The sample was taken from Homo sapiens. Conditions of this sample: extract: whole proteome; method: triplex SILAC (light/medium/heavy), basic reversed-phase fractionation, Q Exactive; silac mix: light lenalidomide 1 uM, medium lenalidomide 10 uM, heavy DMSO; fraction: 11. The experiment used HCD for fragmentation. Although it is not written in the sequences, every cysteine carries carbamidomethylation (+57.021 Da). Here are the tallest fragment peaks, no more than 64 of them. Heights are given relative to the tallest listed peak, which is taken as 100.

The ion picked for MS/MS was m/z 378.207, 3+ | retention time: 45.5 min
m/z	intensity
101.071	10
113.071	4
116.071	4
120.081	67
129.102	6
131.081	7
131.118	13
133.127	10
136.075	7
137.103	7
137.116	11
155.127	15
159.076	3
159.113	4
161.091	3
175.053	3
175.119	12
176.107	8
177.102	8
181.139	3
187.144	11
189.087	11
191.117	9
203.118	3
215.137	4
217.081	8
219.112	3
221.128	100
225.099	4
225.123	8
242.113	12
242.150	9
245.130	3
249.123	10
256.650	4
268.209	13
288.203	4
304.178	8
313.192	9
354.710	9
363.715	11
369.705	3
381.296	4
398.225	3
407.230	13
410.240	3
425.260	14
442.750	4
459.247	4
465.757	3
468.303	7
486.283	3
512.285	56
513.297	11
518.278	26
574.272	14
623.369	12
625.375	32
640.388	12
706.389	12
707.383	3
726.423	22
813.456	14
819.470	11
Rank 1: TFASTLSHLR
Assignment confidence: 99%
Other candidates: n/a
PTMs: none
Calculated monoisotopic mass: 1131.6037 Da
Bonds covered: 8 of 9
Source protein: DNA-directed RNA polymerase II subunit RPB2 (POLR2B, P30876)
Residues: 474-483
Precursor neutral mass: 1131.599 Da
What each peak is:
| m/z | ion |
|---|---|
| 120.081 | Imm-F |
| 131.081 | internal-AS-CO |
| 159.076 | internal-AS |
| 161.091 | internal-ST-CO |
| 175.119 | y1 |
| 187.144 | internal-TL-CO |
| 189.087 | internal-ST |
| 191.117 | internal-FA-CO |
| 215.137 | internal-TL |
| 219.112 | internal-FA |
| 221.128 | a2 |
| 225.099 | internal-SH |
| 249.123 | b2 |
| 256.650 | y4²⁺ |
| 288.203 | y2 |
| 313.192 | y5²⁺ |
| 354.710 | y6-H2O²⁺ |
| 363.715 | y6²⁺ |
| 398.225 | y7-H2O²⁺ |
| 407.230 | y7²⁺ |
| 425.260 | y3 |
| 442.750 | y8²⁺ |
| 625.375 | y5 |
| 726.423 | y6 |
| 813.456 | y7 |